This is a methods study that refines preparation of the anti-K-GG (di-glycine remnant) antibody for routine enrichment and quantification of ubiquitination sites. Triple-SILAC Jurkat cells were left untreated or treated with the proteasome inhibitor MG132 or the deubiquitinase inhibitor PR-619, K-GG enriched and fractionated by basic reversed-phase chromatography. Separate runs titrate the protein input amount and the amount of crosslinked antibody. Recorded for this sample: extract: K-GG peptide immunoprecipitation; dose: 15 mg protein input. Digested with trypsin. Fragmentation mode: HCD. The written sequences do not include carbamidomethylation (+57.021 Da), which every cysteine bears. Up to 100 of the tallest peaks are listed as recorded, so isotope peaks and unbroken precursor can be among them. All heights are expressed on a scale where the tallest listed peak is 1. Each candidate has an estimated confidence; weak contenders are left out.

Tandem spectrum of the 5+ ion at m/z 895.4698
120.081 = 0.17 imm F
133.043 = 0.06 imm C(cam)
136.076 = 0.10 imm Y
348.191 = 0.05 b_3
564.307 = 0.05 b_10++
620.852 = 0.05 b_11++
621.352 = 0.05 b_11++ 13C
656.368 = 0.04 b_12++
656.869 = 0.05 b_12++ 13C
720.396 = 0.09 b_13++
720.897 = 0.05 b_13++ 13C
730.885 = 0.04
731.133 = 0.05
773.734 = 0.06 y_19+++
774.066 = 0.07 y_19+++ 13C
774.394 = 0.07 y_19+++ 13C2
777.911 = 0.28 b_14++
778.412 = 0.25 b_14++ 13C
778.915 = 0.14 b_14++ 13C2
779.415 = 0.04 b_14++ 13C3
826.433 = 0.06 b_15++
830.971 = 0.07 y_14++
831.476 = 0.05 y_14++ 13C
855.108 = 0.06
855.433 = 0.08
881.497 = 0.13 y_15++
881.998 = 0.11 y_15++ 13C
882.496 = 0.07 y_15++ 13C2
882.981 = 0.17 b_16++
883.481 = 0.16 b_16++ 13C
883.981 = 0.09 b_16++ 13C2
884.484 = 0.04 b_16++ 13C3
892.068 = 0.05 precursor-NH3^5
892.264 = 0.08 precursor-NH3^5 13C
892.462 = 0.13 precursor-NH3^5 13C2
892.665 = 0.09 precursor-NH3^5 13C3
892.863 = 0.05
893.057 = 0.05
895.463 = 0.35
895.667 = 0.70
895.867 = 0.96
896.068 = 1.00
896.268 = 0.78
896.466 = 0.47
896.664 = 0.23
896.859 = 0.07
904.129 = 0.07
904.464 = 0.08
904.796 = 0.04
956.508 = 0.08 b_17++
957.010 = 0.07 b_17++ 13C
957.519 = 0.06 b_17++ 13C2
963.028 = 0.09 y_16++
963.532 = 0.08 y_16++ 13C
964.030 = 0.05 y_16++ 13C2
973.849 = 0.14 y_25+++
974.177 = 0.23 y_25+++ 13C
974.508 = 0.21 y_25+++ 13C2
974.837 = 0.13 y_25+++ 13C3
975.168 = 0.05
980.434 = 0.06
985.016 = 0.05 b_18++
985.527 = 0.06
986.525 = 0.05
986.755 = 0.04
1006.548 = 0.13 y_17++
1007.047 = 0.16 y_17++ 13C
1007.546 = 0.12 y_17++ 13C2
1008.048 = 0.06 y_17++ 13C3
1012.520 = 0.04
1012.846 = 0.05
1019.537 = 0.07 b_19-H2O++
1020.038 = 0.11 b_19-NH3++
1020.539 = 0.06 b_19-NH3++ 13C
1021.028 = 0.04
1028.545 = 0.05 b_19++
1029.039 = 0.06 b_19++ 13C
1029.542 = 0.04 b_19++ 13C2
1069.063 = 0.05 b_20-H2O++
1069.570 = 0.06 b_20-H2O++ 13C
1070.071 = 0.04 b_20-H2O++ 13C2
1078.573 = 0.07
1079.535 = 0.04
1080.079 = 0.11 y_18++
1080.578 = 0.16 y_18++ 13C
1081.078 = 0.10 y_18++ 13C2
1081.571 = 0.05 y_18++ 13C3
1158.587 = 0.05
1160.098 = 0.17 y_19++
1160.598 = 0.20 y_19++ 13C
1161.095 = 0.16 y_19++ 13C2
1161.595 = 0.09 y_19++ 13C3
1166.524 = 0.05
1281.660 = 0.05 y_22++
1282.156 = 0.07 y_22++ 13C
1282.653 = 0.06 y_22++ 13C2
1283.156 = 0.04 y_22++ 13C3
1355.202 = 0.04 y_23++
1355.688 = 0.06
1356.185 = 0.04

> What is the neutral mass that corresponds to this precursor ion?
The m/z less the proton mass (1.00728), all multiplied by 5, is 4472.313 Da.

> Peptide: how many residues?
39 residues in total.

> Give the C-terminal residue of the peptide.
R, arginine.

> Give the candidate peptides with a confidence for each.
ALYLAHLAHHLAQDPLFGSVCFSYTNGCHLKPSLLLRPR - almost certain

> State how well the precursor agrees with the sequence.
Error in ppm: -0.5 (calculated m/z 895.4703).